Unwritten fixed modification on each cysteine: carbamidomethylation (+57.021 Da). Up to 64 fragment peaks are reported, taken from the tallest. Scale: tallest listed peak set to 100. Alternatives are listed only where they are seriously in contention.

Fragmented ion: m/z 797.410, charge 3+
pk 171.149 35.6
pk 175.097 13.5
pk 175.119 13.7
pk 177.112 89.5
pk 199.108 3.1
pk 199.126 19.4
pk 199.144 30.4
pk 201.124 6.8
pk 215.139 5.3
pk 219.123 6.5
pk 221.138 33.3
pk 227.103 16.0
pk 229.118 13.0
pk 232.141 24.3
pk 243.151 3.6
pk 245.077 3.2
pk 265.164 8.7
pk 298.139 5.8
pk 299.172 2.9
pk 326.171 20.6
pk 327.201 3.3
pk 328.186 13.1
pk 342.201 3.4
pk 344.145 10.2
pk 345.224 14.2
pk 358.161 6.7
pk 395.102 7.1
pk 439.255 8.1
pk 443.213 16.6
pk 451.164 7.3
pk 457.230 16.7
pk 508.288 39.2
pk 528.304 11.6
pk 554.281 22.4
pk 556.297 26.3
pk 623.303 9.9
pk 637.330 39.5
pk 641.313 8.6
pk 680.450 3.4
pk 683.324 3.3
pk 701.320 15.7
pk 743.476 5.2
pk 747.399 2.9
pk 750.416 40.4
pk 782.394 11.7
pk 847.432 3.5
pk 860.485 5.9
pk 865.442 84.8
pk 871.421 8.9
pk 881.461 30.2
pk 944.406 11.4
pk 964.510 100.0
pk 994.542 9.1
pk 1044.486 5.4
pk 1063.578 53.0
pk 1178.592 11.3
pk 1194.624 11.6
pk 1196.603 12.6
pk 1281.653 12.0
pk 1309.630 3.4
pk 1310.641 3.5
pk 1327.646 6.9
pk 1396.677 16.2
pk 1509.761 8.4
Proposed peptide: VVEDLPEVLDSMVVDLEYLGR
Conf.: 99%
Formula: C106H172N24O36S
Monoisotopic mass: 2389.2087 Da
Intensity explained: 75%
Source protein: Acetoacetate--CoA ligase (H16_A2860, Q0K7T4)
Residues: 551-571
Species: Cupriavidus necator
Precursor neutral mass: 2389.208 Da
Residues the ladder does not order: P6-E7
Ion assignments:
pk 171.149 35.6 a2
pk 175.097 13.5 none
pk 175.119 13.7 y1
pk 177.112 89.5 none
pk 199.108 3.1 PE-CO internal
pk 199.126 19.4 none
pk 199.144 30.4 b2
pk 201.124 6.8 VE-CO internal
pk 215.139 5.3 none
pk 219.123 6.5 none
pk 221.138 33.3 none
pk 227.103 16.0 PE internal
pk 229.118 13.0 VE internal
pk 232.141 24.3 y2
pk 243.151 3.6 none
pk 245.077 3.2 ED internal
pk 265.164 8.7 none
pk 298.139 5.8 none
pk 299.172 2.9 none
pk 326.171 20.6 DLP internal
pk 327.201 3.3 none
pk 328.186 13.1 b3
pk 342.201 3.4 EVL internal
pk 344.145 10.2 VED internal
pk 345.224 14.2 y3
pk 358.161 6.7 EDL internal
pk 395.102 7.1 none
pk 439.255 8.1 LPEV internal
pk 443.213 16.6 b4
pk 451.164 7.3 none
pk 457.230 16.7 VEDL internal
pk 508.288 39.2 y4
pk 528.304 11.6 a5
pk 554.281 22.4 PEVLD internal
pk 556.297 26.3 b5
pk 623.303 9.9 none
pk 637.330 39.5 y5
pk 641.313 8.6 PEVLDS internal
pk 680.450 3.4 none
pk 683.324 3.3 none
pk 701.320 15.7 none
pk 743.476 5.2 none
pk 747.399 2.9 none
pk 750.416 40.4 y6
pk 782.394 11.7 b7
pk 847.432 3.5 y7-H2O
pk 860.485 5.9 none
pk 865.442 84.8 y7
pk 871.421 8.9 none
pk 881.461 30.2 b8
pk 944.406 11.4 none
pk 964.510 100.0 y8
pk 994.542 9.1 b9
pk 1044.486 5.4 none
pk 1063.578 53.0 y9
pk 1178.592 11.3 b11-H2O
pk 1194.624 11.6 y10
pk 1196.603 12.6 b11
pk 1281.653 12.0 y11
pk 1309.630 3.4 b12-H2O
pk 1310.641 3.5 b12-H2O isotope
pk 1327.646 6.9 b12
pk 1396.677 16.2 y12
pk 1509.761 8.4 y13

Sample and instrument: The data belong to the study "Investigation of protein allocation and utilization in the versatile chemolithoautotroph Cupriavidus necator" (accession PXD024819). The sample analysed here came from Cupriavidus necator H16. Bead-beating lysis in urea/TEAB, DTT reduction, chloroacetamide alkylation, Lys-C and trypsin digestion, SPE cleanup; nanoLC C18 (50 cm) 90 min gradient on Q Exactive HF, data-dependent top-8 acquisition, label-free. Recorded for this sample: strain: H16 (DSM 428); genome: GCA_000009285.2; material: whole cells; setting: chemostat steady state; medium: minimal medium, ammonium limitation (fructose carbon source); dilution rate: 0.25 per hour. Proteolysis: trypsin. Instrument = Q Exactive HF; fragmentation = HCD.